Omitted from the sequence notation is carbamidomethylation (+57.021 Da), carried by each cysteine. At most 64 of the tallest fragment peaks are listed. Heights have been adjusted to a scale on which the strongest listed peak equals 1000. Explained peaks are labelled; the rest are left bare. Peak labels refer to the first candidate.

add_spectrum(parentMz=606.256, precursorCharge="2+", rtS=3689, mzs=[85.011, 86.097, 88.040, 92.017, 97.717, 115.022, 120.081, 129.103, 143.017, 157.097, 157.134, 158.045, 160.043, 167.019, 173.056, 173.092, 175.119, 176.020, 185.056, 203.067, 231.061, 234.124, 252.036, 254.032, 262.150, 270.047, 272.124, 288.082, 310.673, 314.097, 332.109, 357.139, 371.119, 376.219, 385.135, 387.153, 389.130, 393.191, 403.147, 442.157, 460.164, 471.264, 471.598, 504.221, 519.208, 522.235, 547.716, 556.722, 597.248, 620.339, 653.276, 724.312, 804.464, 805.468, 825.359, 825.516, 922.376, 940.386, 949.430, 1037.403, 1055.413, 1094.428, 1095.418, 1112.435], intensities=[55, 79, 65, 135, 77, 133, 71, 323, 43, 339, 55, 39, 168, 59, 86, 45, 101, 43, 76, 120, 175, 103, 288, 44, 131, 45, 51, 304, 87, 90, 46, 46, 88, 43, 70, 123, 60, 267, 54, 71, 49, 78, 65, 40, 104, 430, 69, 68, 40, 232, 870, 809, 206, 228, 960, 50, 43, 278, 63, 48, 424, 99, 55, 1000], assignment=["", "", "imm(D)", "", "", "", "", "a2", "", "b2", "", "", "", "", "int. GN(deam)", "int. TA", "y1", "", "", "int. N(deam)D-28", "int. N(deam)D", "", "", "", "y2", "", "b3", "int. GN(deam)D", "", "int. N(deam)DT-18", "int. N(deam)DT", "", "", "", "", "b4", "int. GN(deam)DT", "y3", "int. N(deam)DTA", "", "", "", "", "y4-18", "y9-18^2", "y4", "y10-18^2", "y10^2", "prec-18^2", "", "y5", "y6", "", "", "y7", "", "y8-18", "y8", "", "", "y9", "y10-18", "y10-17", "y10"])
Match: VGN(deam)DTAMEMSR [99%]
Modified residues: deamidation on N3
Molecular formula: C46H78N14O20S2
Backbone bonds with an ion: 10 of 10
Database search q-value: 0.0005
From protein: Cysteine synthase (cysK, P63870)
Protein positions: 245-255
Taxon: Staphylococcus aureus
Measured neutral mass: 1210.497 Da
Residues the ladder does not order: none

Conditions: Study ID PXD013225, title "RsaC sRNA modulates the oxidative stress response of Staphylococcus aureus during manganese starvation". Taxon: Staphylococcus aureus. Sample details: material: cytoplasmic proteins; method: label-free nanoLC-MS/MS. The protein sample was treated with trypsin for digestion.